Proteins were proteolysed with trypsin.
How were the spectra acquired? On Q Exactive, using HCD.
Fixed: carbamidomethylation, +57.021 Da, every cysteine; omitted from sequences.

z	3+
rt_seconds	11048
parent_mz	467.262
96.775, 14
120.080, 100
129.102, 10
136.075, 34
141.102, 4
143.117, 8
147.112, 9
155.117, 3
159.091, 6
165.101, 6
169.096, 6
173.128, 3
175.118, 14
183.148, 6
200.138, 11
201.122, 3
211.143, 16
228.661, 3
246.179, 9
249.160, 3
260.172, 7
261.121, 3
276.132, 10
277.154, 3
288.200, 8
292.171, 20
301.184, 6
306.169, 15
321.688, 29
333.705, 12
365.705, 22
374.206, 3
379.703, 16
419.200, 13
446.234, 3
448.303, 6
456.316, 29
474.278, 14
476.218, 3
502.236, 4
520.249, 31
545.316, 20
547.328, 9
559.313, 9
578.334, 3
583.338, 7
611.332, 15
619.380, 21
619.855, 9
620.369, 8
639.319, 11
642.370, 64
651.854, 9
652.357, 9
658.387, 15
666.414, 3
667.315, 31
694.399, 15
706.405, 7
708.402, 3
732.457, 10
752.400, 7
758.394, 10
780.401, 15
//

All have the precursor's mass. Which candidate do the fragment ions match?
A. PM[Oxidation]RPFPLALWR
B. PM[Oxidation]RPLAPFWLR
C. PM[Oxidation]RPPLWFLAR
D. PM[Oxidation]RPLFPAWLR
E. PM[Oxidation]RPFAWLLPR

Option D. In terms of matched b and y ions, the counts are 5 for A, 7 for B, 3 for C, 12 for D and 3 for E.

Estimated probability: 0.98
Ion assignments:
120.08	imm(F)
642.37	y5
321.69	y5^2+
545.32	y4
379.70	b6^2+
611.33	b5
694.40	b6-CH4SO
306.17	b5^2+
175.12	y1
474.28	y3
758.39	b6
652.36	y10^2+ isotope
619.86	y10-CH4SO^2+
651.85	y10^2+
547.33	b5-CH4SO
288.20	y2
583.34	a5
159.09	imm(W)
578.33	y9^2+